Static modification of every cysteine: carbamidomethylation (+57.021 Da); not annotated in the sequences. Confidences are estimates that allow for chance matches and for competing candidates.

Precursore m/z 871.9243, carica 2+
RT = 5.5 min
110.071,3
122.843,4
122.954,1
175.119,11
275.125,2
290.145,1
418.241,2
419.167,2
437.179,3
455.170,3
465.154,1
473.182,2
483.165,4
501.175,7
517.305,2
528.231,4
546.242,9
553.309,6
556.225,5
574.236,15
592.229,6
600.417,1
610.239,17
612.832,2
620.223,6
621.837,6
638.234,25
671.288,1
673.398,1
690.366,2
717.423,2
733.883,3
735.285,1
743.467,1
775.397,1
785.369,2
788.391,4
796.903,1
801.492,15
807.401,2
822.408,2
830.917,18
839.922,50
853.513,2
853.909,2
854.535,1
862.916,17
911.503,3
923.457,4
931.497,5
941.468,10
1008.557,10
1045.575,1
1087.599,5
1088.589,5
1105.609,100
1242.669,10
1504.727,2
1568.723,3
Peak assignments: 110.07 immonium H | 175.12 y1 | 275.13 HH internal | 290.15 y2 | 418.24 y3 | 437.18 b4-CH4SO | 473.18 a4 | 483.17 b4-H2O | 501.18 b4 | 517.31 y4 | 553.31 y10++ | 574.24 b5-CH4SO | 610.24 a5 | 612.83 y11-H2O++ | 620.22 b5-H2O | 621.84 y11++ | 638.23 b5 | 671.29 b6-CH4SO | 690.37 y12++ | 717.42 y6 | 733.88 y13++ | 735.29 b6 | 775.40 y14-CH4SO++ | 807.40 y14++ | 839.92 parent-CH4SO++ | 862.92 parent-H2O++ | 911.50 y8 | 1008.56 y9 | 1087.60 y10-H2O | 1088.59 y10-NH3 | 1105.61 y10 | 1242.67 y11 | 1504.73 b14-CH4SO | 1568.72 b14
Proposed peptides:
#1 EM[Oxidation]SHHPPGHTVVKDR - confident
Modified residues: oxidation on M2; Monoisotopic mass: 1741.8318 Da; Protein: Sarcoplasmic reticulum histidine-rich calcium-binding protein (HRC, P23327); Protein positions: 460-474; Precursor neutral mass: 1741.834 Da; Residues whose order the peaks leave open: G8-H9, T10-V11

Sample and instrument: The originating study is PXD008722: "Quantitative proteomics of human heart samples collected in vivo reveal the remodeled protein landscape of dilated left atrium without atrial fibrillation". The sample comes from Homo sapiens. Sample conditions: material: right atrium biopsy; clinical group: mitral valve regurgitation; fraction: 8. Proteolytic enzyme: trypsin. Instrument and fragmentation method: Q Exactive, HCD.